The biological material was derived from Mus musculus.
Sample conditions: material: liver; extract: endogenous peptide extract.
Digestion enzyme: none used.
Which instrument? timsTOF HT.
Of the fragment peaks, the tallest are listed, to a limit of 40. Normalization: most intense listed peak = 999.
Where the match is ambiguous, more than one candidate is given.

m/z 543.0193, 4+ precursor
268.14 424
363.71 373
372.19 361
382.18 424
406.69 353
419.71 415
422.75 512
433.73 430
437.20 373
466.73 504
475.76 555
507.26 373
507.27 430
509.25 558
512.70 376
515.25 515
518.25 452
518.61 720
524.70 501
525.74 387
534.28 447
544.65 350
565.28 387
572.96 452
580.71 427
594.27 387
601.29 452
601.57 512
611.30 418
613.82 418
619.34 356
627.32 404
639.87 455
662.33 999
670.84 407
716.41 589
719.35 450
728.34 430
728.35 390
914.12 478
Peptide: SIKSNSPDSSTDTSGKRTIST [90%]
Mods: none; Explained intensity: 22%; Bonds covered: 5 of 20; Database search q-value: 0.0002; Species: Mus musculus; Measured neutral mass: 2168.048 Da; Stretches of unproven order: S1-S6, S10-D12, T13-T21
Fragment ions:
406.69	b8-17^2+
475.76	y9^2+
518.25	y15^3+
627.32	y12^2+
662.33	y13-17^2+
670.84	y13^2+
719.35	y14-18^2+
728.35	y14^2+